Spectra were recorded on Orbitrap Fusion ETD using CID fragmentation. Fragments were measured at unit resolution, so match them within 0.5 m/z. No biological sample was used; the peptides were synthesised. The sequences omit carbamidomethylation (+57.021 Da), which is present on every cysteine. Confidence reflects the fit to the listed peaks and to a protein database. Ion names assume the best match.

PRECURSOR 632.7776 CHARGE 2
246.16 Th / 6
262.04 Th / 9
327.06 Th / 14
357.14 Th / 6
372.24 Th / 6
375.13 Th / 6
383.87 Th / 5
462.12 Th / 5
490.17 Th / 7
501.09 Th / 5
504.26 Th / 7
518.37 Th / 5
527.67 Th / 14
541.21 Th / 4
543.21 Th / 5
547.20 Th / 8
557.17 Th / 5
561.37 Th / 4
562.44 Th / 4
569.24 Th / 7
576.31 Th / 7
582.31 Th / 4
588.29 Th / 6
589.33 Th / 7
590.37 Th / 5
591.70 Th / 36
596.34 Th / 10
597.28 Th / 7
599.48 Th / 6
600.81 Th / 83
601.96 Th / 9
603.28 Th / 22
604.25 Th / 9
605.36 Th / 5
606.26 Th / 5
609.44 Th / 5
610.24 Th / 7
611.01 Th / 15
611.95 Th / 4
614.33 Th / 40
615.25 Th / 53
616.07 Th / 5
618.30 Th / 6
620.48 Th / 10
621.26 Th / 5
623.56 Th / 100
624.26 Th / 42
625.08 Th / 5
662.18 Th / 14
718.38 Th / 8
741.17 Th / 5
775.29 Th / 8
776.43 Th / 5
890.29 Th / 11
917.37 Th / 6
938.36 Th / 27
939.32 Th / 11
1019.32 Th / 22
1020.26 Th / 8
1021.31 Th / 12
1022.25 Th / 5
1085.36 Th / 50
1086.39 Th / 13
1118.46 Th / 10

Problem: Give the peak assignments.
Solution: 246.16: y2 | 375.13: y3 | 490.17: y4 | 603.28: y5 | 718.38: y6 | 938.36: y8 | 1085.36: y9 | 543.21: y9^2+ | 327.06: b2 | 547.20: b4 | 662.18: b5 | 775.29: b6 | 890.29: b7 | 1019.32: b8 | 1118.46: b9 | 357.14: y3-H2O | 623.56: precursor-H2O^2+ | 604.25: y5 isotope | 776.43: b6 isotope | 939.32: y8 isotope | 1020.26: b8 isotope | 1086.39: y9 isotope

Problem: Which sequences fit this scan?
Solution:
1. [Acetyl]-HM[Oxidation]GYDIDEVK, 0.85
2. other, 0.15

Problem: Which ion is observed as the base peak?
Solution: m/z 623.56 is identified as precursor-H2O^2+, representing the whole peptide after loss of water.

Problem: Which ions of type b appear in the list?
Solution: b2, b4, b5, b6, b7, b8 and b9.

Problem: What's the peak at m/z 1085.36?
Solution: The peak at m/z 1085.36 is the ion y9, which here means the last 9 residues (MGYDIDEVK), charge 1+.

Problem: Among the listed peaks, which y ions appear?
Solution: y2, y3, y4, y5, y6, y8 and y9.